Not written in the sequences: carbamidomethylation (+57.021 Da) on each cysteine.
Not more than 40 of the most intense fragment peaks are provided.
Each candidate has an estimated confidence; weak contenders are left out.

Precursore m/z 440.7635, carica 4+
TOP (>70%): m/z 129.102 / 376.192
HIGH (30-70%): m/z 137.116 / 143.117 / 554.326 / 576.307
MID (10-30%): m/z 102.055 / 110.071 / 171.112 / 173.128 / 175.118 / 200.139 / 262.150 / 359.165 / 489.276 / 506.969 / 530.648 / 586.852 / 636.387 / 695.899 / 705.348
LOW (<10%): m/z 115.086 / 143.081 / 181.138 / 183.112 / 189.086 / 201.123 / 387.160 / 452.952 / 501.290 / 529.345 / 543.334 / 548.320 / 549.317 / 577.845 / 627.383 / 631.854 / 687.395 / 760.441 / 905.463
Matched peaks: imm. E 102.055, int. AA-CO 115.086, int. AA 143.081, a2 143.117, b2 171.112, int. SL-CO 173.128, y1 175.118, int. SL-H2O 183.112, int. AK 200.139, int. SL 201.123, y2 262.150, y3-NH3 359.165, y3 376.192, y4 489.276, y13+++ 506.969, y14+++ 530.648, y15+++ 554.326, y5 576.307, b12-H2O++ 627.383, y11++ 631.854, b12++ 636.387, y12++ 695.899, y6 705.348, y8 905.463
Candidate: VAAKKTKKSLESINSR
Probability correct: 99%
Modifications: none
Molecular formula: C75H138N24O24
Calculated mass: 1759.0316 Da
Precursor error: -3.8 ppm
Matched intensity: 63%
Protein: Large ribosomal subunit protein eL30 (RPL30, P62888)
Residues: 2-17
Species: Homo sapiens
Neutral mass: 1759.025 Da
Order not shown by the fragments: T6-K8, S9-L10

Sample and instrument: Biological source: Homo sapiens. Experimental condition: material: cell lysate; method: SILAC, Q Exactive; silac pair: MCF-10A vs MCF-7. Digestion protease: trypsin. Spectra were acquired by HCD fragmentation.